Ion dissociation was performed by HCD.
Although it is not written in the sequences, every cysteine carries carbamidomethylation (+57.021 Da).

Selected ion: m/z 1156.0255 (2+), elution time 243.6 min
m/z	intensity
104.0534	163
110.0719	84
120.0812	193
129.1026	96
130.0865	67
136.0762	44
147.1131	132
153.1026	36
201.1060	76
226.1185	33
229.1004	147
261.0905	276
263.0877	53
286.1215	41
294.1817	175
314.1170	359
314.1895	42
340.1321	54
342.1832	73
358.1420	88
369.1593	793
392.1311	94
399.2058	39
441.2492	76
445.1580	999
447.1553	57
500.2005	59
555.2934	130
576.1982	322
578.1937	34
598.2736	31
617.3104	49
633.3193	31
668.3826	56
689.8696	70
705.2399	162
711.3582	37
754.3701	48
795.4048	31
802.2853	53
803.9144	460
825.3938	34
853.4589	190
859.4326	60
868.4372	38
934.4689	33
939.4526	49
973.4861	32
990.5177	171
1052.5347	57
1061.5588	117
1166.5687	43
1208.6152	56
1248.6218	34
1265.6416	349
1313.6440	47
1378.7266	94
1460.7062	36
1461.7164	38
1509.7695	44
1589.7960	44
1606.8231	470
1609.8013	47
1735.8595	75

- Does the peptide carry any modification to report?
  Reportable modification: yes; cyclisation to pyroglutamate on the N-terminus.

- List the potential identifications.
  [-17.0265]-QMAMMEPMIGFAHGQINFFK
How sure: high, 99%
Also possible: nothing close

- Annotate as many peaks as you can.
  147.11 = y1+, 294.18 = y2+, 441.25 = y3+, 555.29 = y4+, 668.38 = y5+, 853.46 = y7+, 990.52 = y8+, 1061.56 = y9+, 1208.62 = y10+, 1265.64 = y11+, 633.32 = y11++, 1378.73 = y12+, 689.87 = y12++, 1509.77 = y13+, 1606.82 = y14+, 803.91 = y14++, 1735.86 = y15+, 868.44 = y15++, 314.12 = b3+, 445.16 = b4+, 576.20 = b5+, 705.24 = b6+, 129.10 = y1-H2O+, 130.09 = y1-NH3+, 973.49 = y8-NH3+, 1248.62 = y11-NH3+, 1589.80 = y14-NH3+, 795.40 = y14-NH3++, 859.43 = y15-H2O++, 286.12 = a3+, 201.11 = internal PM-CO, 229.10 = internal PM, 261.09 = internal ME, 263.09 = internal MM, 340.13 = internal MEP-H2O, 342.18 = internal PMI, 358.14 = internal MEP, 392.13 = internal MME, 399.21 = internal PMIG, 617.31 = internal PMIGFA, 104.05 = imm. M, 110.07 = imm. H, 120.08 = imm. F

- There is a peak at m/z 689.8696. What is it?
  The peak at m/z 689.8696 is assigned to y12++, which represents the last 12 residues (IGFAHGQINFFK), charge 2+.

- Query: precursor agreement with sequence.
  The deviation from the calculated m/z of 1156.0302 is -4.0 ppm.

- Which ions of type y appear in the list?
  y1, y2, y3, y4, y5, y7, y8, y9, y10, y11, y12, y13, y14 and y15.

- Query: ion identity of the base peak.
  The signal at m/z 445.1580 corresponds to b4+, namely the first 4 residues (QMAM), charge 1+.